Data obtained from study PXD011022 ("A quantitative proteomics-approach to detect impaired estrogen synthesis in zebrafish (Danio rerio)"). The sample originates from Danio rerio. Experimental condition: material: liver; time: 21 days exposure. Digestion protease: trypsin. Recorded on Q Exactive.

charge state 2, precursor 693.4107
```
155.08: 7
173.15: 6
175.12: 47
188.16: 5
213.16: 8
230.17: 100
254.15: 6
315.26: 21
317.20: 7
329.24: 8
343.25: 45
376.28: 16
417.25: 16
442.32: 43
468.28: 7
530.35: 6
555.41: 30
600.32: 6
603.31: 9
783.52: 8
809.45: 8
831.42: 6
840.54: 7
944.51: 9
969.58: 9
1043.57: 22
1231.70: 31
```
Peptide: (tmt)-LVIVEGELER (0.99)
Modifications: a TMT 6/10/11-plex tag on the N-terminus | Chemical formula: C59[13C]4H109N14[15N]O19 | Monoisotopic mass: 1384.8129 Da | Error: -4.3 ppm | Explained intensity: 77% | Neutral mass: 1384.807 Da | Stretches of unproven order: V4-E5, L8-E9
Peak annotations: 230.17 intact tag; 175.12 y1; 343.25 b1; 442.32 b2; 555.41 b3; 1043.57 y9; 315.26 a1; 417.25 y3; 969.58 b7; 603.31 y5; 944.51 y8; 213.16 int VI; 783.52 b5; 840.54 b6; 831.42 y7